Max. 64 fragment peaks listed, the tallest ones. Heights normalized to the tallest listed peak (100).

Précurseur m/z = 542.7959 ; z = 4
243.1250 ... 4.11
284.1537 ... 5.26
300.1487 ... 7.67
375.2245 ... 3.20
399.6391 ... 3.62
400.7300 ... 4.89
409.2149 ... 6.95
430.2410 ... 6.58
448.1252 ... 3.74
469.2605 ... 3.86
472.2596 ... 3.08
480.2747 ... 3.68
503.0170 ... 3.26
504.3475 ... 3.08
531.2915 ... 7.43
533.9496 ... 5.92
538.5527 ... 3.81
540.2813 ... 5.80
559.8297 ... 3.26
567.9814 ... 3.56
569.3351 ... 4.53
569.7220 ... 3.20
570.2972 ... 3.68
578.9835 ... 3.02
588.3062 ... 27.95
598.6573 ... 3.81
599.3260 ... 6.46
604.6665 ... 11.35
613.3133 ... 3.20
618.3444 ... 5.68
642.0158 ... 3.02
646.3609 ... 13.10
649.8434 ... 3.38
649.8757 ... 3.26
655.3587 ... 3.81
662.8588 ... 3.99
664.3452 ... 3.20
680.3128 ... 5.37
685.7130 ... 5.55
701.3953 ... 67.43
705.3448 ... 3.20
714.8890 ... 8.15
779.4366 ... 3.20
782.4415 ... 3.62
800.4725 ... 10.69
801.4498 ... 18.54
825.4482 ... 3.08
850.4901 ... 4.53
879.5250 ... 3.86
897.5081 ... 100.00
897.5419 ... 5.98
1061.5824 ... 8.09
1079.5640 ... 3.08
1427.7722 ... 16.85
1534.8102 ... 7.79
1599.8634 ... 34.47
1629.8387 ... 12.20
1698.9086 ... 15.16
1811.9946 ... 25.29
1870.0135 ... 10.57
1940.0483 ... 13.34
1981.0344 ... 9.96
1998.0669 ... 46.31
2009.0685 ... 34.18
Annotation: none
Call: no peptide assigned
Precursor neutral mass: 2167.154 Da

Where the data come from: The peptides come from proteins digested with trypsin.